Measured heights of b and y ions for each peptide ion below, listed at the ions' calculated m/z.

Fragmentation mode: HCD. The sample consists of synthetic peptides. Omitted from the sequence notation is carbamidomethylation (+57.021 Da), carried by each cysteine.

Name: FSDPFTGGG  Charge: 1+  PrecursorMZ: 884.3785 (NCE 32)
133.061: 4 y2
190.082: 5 y3
235.108: 2 b2
291.130: 35 y4
350.135: 26 b3
438.198: 10 y5
447.187: 24 b4
535.251: 100 y6
594.256: 18 b5
650.278: 12 y7
695.304: 21 b6
752.325: 10 b7
809.346: 8 b8

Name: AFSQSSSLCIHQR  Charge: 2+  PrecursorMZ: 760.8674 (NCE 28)
175.119: 13 y1
219.113: 33 b2
303.178: 31 y2
306.145: 12 b3
434.203: 4 b4
440.236: 43 y3
500.753: 4 y8++
521.235: 7 b5
544.269: 11 y9++
553.320: 19 y4
608.299: 16 y10++
651.815: 100 y11++
695.299: 2 b7
713.351: 42 y5
725.349: 17 y12++
808.384: 3 b8
826.435: 24 y6
913.467: 33 y7
968.414: 2 b9
1000.499: 48 y8
1081.498: 3 b10
1087.531: 71 y9
1215.590: 8 y10
1218.557: 9 b11
1302.622: 23 y11
1346.616: 5 b12

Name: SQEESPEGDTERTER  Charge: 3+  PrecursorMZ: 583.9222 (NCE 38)
175.119: 38 y1
216.098: 66 b2
281.159: 7 y4++
304.162: 4 y2
345.140: 11 b3
345.680: 1 y5++
396.204: 67 y6++
405.209: 10 y3
453.717: 3 y7++
474.183: 1 b4
482.228: 48 y8++
546.749: 13 y9++
561.310: 6 y4
595.276: 100 y10++
638.792: 100 y11++
703.313: 47 y12++
767.834: 77 y13++
791.401: 7 y6
963.449: 3 y8
1092.492: 1 y9
1189.544: 2 y10

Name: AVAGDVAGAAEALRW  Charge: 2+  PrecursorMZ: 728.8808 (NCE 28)
171.113: 97 b2
205.097: 6 y1
242.150: 34 b3
299.171: 12 b4
361.198: 30 y2
414.198: 96 b5
472.751: 1 y9++
474.282: 11 y3
513.267: 38 b6
522.285: 2 y10++
545.319: 21 y4
584.304: 16 b7
626.836: 4 b14++
641.325: 5 b8
643.828: 5 y13++
674.362: 19 y5
693.362: 1 y14++
712.362: 5 b9
745.399: 32 y6
783.400: 2 b10
816.436: 17 y7
873.458: 90 y8
912.442: 1 b11
944.495: 100 y9
983.479: 1 b12
1043.563: 22 y10
1158.590: 10 y11
1215.612: 22 y12
1286.649: 25 y13